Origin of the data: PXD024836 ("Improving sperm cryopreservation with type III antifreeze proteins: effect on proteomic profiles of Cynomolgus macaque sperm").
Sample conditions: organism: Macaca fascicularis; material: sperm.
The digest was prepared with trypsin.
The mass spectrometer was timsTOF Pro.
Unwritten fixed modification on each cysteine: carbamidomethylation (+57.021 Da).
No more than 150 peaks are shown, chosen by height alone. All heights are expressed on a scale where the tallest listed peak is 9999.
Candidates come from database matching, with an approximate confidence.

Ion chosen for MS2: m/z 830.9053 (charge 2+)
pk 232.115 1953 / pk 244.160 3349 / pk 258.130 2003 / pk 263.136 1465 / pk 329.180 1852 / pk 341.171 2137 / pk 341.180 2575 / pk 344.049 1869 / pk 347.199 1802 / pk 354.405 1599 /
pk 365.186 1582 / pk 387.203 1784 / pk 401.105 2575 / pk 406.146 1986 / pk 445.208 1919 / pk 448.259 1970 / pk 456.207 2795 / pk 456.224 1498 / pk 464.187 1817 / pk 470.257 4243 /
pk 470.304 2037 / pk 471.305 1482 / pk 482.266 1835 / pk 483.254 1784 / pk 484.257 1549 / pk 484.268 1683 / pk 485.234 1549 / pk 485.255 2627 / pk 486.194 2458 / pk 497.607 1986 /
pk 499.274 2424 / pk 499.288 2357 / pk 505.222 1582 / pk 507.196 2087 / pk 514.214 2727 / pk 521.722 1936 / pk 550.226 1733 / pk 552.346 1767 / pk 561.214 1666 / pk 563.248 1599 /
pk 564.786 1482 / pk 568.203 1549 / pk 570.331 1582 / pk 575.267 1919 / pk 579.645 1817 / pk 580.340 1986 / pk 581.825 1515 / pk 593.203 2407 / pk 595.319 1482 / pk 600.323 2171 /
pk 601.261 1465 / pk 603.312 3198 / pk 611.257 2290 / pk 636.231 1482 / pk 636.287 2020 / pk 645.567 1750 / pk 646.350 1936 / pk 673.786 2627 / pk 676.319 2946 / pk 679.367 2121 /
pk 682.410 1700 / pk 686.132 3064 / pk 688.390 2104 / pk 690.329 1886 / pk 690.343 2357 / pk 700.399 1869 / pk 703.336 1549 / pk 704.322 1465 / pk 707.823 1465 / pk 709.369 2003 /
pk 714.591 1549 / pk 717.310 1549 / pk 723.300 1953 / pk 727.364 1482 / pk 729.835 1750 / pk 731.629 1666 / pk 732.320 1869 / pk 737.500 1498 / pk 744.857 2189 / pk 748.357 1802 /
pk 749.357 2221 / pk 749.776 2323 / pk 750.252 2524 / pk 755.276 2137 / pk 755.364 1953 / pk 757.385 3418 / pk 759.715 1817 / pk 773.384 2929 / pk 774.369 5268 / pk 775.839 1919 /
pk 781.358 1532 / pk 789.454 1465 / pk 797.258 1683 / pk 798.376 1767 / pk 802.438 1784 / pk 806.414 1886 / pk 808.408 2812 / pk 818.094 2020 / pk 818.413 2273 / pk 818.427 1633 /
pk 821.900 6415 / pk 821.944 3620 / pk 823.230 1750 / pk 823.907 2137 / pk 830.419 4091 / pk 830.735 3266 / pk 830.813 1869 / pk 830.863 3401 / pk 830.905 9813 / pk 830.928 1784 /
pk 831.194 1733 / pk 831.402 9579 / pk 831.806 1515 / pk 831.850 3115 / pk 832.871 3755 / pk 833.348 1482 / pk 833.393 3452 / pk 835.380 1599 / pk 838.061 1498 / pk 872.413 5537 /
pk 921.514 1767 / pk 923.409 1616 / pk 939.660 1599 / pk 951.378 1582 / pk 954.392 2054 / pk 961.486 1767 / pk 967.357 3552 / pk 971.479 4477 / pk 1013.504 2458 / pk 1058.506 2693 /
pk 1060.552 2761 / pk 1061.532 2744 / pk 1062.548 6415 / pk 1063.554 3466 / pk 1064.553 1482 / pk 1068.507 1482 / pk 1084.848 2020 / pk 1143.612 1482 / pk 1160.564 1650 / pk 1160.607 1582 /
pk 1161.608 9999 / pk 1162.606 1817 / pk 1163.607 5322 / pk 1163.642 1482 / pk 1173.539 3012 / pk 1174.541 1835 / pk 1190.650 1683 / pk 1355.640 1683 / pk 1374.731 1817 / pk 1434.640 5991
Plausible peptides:
* IIGGFDSVDYFNSVK (confidence 0.99)
Chemical formula: C77H113N17O24; Precursor error: -11.1 ppm; Bonds covered: 7 of 14; Specificity: one end was not made by the enzyme
Fragment ions: 757.385 = y6, 872.413 = y7, 971.479 = y8, 1058.506 = y9, 1173.539 = y10, 1434.640 = y13, 774.369 = y14++, 603.312 = b6, 690.343 = b7, 821.900 = parent-H2O++, 1174.541 = y10 isotope